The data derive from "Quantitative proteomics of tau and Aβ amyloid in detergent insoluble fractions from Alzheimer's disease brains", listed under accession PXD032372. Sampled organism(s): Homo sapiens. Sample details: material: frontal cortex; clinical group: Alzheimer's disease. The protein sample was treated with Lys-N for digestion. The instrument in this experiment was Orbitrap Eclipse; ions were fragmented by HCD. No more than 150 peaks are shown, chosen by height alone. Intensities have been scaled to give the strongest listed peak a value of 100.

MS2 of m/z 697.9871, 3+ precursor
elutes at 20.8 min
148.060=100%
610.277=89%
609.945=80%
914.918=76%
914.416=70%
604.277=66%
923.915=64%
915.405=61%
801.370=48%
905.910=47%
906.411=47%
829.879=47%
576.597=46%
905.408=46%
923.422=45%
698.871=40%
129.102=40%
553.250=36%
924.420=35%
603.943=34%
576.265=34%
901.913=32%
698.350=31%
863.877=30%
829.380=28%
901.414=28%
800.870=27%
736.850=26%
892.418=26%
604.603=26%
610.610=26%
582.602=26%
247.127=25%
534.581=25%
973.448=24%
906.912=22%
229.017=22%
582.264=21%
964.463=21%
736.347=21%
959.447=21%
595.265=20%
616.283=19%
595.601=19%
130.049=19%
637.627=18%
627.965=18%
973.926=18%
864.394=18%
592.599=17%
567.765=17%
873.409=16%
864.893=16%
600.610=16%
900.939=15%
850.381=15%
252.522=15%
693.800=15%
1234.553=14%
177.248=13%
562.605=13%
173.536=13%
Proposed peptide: KSHRSYSC[+57.0215]QVTHEGSTVE
ID confidence: fairly confident, 90%
PTMs: carbamidomethylation on C8
Chemical formula: C85H134N28O32S
Precursor error: -2.1 ppm
Intensity explained: 30%
Annotation: 130.049 = y1-18 | 148.060 = y1 | 247.127 = y2 | 567.765 = b9(2+) | 736.347 = b12(2+) | 736.850 = b12(2+) 13C | 800.870 = b13(2+) | 801.370 = b13(2+) 13C | 829.380 = b14(2+) | 829.879 = b14(2+) 13C | 864.394 = b15-17(2+) | 864.893 = b15-17(2+) 13C | 914.416 = b16-18(2+) | 914.918 = b16-18(2+) 13C | 923.422 = b16(2+) | 973.926 = y17-17(2+)